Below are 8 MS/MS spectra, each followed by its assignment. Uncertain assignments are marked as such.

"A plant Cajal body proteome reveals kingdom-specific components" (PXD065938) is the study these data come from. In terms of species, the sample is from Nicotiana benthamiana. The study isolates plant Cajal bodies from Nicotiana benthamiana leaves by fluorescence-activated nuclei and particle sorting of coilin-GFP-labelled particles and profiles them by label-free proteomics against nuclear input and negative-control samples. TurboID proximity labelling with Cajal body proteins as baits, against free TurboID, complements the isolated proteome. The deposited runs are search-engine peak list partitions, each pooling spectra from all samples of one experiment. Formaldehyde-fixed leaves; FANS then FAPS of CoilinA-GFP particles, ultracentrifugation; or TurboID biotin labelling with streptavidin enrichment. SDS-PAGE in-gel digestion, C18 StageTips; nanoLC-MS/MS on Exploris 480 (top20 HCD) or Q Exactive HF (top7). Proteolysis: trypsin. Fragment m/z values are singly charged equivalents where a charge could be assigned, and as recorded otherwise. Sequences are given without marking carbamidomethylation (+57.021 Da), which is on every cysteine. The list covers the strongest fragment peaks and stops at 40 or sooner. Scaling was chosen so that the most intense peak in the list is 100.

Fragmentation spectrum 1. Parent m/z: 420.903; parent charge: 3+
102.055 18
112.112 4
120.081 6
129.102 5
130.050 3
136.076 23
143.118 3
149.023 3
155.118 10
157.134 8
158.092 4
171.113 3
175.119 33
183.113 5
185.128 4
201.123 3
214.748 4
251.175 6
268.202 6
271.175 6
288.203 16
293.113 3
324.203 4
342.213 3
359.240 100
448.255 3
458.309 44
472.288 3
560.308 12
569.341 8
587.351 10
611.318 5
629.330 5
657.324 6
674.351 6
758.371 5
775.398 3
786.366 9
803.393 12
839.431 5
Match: unidentified

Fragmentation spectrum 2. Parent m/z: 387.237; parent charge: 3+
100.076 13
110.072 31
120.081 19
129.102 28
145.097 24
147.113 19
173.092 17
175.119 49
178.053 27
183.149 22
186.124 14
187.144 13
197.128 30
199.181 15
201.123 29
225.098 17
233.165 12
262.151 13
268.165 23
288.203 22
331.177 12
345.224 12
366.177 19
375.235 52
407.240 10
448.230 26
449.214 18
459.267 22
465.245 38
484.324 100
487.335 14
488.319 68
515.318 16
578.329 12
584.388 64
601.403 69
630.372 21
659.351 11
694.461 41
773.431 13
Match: QLSHPLPVLR
Confidence: 90%
Theoretical neutral mass: 1158.6873 Da
Backbone bonds with an ion: 5 of 9
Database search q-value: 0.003
Order not shown by the fragments: Q1-H4, P5-L6
Explained peaks:
- 110.072: imm. H
- 175.119: y1
- 288.203: y2
- 448.230: b4-H2O
- 449.214: b4-NH3
- 484.324: y4
- 659.351: b6-NH3
- 694.461: y6
- 773.431: b7

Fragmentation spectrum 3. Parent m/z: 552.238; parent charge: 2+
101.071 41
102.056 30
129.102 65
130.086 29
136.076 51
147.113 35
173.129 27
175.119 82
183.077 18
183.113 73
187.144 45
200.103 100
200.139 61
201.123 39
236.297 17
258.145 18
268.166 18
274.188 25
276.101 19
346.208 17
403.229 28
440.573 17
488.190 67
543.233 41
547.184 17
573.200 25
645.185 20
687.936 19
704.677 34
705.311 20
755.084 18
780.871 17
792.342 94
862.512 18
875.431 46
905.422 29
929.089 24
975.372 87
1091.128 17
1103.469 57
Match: not identified

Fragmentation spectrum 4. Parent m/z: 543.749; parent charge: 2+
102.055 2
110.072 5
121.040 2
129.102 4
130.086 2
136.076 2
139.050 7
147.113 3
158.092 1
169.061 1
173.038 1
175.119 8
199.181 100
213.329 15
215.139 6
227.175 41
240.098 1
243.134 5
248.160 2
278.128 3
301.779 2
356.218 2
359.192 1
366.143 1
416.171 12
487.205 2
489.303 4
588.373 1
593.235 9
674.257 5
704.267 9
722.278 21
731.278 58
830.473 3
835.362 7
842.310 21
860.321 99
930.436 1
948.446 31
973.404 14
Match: unassigned

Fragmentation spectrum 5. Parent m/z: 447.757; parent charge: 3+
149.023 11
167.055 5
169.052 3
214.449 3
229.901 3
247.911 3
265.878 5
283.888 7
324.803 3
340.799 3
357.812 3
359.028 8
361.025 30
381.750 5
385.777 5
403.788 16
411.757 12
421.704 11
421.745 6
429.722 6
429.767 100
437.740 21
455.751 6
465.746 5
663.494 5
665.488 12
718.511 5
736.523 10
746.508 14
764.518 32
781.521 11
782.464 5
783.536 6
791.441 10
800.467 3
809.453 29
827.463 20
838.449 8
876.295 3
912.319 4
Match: unknown

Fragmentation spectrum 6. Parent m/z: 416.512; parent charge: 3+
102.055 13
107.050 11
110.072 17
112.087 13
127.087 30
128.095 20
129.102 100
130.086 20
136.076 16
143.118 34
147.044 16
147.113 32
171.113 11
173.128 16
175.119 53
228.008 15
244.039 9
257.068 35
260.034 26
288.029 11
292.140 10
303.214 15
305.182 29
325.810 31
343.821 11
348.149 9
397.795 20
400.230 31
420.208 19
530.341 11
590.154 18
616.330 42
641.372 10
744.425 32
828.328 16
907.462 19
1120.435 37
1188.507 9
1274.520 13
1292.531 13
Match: unknown

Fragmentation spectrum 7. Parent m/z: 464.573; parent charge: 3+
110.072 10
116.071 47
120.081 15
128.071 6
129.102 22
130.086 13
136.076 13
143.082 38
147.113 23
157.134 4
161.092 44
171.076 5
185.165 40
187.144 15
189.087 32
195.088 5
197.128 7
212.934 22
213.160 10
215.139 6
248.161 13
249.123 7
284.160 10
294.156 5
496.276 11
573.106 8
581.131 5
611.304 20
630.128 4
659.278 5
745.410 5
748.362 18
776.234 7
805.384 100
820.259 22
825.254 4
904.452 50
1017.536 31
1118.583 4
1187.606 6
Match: unidentified

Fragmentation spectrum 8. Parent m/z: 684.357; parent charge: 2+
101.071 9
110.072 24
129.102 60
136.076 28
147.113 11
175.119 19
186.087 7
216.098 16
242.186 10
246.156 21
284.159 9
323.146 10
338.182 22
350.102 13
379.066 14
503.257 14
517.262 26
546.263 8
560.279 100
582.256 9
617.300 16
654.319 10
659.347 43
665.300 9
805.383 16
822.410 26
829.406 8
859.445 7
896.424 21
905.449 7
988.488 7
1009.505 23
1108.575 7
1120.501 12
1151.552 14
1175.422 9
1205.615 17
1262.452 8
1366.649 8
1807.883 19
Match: no confident match